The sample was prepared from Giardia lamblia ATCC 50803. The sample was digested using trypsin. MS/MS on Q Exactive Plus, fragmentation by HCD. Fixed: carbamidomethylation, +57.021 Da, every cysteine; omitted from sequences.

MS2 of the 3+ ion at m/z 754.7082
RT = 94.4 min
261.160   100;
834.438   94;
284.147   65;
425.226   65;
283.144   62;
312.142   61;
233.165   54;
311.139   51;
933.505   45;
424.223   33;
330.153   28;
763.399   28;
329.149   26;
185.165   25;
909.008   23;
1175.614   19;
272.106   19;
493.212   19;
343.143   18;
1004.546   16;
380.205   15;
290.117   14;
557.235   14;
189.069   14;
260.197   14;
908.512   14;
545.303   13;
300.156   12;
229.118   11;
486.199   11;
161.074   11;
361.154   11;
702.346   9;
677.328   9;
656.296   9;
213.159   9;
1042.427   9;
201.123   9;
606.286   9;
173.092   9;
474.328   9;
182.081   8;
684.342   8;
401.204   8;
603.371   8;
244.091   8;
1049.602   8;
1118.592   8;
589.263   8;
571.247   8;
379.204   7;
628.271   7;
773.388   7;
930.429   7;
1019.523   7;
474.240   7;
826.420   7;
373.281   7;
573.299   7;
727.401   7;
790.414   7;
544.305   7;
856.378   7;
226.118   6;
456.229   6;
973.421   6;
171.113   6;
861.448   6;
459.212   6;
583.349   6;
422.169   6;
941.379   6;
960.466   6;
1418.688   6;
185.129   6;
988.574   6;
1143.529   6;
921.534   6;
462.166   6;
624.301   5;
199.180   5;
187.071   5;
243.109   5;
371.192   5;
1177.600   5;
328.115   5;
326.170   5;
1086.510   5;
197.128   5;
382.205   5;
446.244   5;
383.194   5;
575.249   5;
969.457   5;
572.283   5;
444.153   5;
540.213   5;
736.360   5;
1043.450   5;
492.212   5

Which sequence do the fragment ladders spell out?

The precursor's neutral mass is 2261.103 Da, given m/z 754.7082 and charge 3+.

y series from the C-terminal end, starting value H2O + H+ (19.018):
y2 260.197: +241.179 = a gap that fits K + L/I (order open)
y3 373.281: +113.084 = L/I
y4 474.328: +101.047 = T
y5 603.371: +129.043 = E
y6 763.399: +160.028 = C(+57.02)
y7 834.438: +71.039 = A
y8 933.505: +99.067 = V
y9 1004.546: +71.041 = A
y10 1118.592: +114.046 = N
y11 1175.614: +57.022 = G
y13 1418.688: +243.074 = a gap that fits D + Q, or E + N (order open)
The whole peptide (MH+) lies 843.42 above the last y ion, matching a gap that this step does not resolve

From the N-terminus, the b series, with one proton (1.007) as its origin:
b2 189.069: +188.062 = a gap that fits G + M, or S + T (order open)
b3 290.117: +101.048 = T
b4 361.154: +71.037 = A
b5 474.240: +113.086 = L/I
b6 589.263: +115.023 = D
b7 702.346: +113.083 = L/I
b8 773.388: +71.042 = A

Between the cleavages of b 773.388 and y 1418.688, by the precursor mass: 71.04 = A

These steps get as far as {188.062}TALDLAA{243.074}GNAVACETL{241.179}, leaving the gaps open. L is written for L/I.

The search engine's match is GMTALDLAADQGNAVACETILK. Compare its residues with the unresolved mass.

GM weighs 188.062, for the gap of 188.062.
DQ weighs 243.086, for the gap of 243.074.
LK weighs 241.179, for the gap of 241.179.
The whole peptide comes to 2261.103 Da, against 2261.103 measured.

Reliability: 99%
Fragment matches:
| m/z | ion |
|---|---|
| 161.074 | a2 |
| 189.069 | b2 |
| 243.109 | internal GNA |
| 260.197 | y2 |
| 272.106 | b3-H2O |
| 290.117 | b3 |
| 300.156 | internal ALD |
| 343.143 | b4-H2O |
| 361.154 | b4 |
| 371.192 | internal DLAA |
| 373.281 | y3 |
| 382.205 | y6^2 |
| 401.204 | internal TALD |
| 446.244 | a5 |
| 456.229 | b5-H2O |
| 462.166 | internal ACET |
| 474.240 | b5 |
| 474.328 | y4 |
| 571.247 | b6-H2O |
| 589.263 | b6 |
| 603.371 | y5 |
| 684.342 | b7-H2O |
| 702.346 | b7 |
| 736.360 | y14-H2O^2 |
| 763.399 | y6 |
| 773.388 | b8 |
| 826.420 | b9-H2O |
| 834.438 | y7 |
| 933.505 | y8 |
| 1004.546 | y9 |
| 1118.592 | y10 |
| 1175.614 | y11 |
| 1418.688 | y13 |